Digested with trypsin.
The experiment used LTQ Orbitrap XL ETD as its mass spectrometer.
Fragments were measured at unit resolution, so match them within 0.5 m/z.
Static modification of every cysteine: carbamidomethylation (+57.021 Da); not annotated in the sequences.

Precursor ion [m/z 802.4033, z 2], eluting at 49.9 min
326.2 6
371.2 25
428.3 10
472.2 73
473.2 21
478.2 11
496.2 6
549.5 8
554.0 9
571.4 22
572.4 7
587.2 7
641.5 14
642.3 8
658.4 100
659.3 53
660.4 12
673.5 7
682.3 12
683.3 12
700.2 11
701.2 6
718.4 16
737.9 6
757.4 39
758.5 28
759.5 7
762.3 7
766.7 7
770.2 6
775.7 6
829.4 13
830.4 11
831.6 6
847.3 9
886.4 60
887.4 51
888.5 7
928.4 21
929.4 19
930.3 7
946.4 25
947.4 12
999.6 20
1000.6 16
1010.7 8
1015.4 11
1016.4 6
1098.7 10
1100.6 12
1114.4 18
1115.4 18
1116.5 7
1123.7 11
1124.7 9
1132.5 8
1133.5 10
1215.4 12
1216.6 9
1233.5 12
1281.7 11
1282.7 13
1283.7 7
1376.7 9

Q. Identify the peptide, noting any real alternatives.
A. {"EVDCTIEVSVTPVR": "99%"}

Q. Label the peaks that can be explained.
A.
326.2 → b3-H2O
371.2 → y3
472.2 → y4
473.2 → y4 isotope
571.4 → y5
572.4 → y5 isotope
587.2 → b5-H2O
658.4 → y6
659.3 → y6 isotope
700.2 → b6-H2O
701.2 → b6-H2O isotope
718.4 → b6
737.9 → y13++
757.4 → y7
829.4 → b7-H2O
847.3 → b7
886.4 → y8
928.4 → b8-H2O
946.4 → b8
947.4 → b8 isotope
999.6 → y9
1000.6 → y9 isotope
1015.4 → b9-H2O
1016.4 → b9-H2O isotope
1100.6 → y10
1114.4 → b10-H2O
1132.5 → b10
1215.4 → b11-H2O
1233.5 → b11

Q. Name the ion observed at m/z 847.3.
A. Assignment for m/z 847.3: b7, i.e. the first 7 residues (EVDCTIE), charge 1+.

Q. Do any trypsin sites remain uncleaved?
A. It has none.